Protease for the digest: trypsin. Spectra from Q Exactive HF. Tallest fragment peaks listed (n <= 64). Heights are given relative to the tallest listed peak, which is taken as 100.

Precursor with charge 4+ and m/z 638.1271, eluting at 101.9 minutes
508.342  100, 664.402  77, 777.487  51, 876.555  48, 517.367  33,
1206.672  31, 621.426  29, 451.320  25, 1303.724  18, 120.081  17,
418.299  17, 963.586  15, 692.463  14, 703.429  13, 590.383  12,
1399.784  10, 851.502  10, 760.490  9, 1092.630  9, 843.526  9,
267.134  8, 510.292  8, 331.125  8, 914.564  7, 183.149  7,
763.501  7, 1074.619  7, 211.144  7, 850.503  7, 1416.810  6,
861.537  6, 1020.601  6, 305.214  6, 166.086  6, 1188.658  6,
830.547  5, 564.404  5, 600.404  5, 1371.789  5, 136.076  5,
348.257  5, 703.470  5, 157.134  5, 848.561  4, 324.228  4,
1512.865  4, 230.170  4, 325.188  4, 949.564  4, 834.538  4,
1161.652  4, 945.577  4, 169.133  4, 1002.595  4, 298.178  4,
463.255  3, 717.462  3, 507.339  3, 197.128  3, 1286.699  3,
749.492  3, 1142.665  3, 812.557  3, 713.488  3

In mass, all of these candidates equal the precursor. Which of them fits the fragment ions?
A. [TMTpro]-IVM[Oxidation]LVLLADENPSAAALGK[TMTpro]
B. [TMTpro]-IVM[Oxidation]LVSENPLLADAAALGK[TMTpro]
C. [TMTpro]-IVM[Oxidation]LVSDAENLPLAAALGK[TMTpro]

Which one? B, [TMTpro]-IVM[Oxidation]LVSENPLLADAAALGK[TMTpro].

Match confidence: 0.99
Assigned peaks: 183.15 (internal PL-CO), 211.14 (internal PL), 305.21 (intact tag), 324.23 (internal PLL), 325.19 (internal NPL), 331.13 (internal SEN), 418.30 (b1), 451.32 (y1), 508.34 (y2), 510.29 (internal PLLAD), 517.37 (b2), 600.40 (b3-CH4SO), 621.43 (y3), 664.40 (b3), 692.46 (y4), 713.49 (b4-CH4SO), 749.49 (a4), 763.50 (y5), 777.49 (b4), 812.56 (b5-CH4SO), 834.54 (y6), 848.56 (a5), 850.50 (prec+++), 876.56 (b5), 945.58 (b6-H2O), 949.56 (y7), 963.59 (b6), 1002.60 (y8-H2O), 1020.60 (y8), 1074.62 (b7-H2O), 1092.63 (b7), 1188.66 (b8-H2O), 1206.67 (b8), 1286.70 (b9-NH3), 1303.72 (b9), 1399.78 (b10-NH3), 1416.81 (b10), 1512.87 (b11-NH3)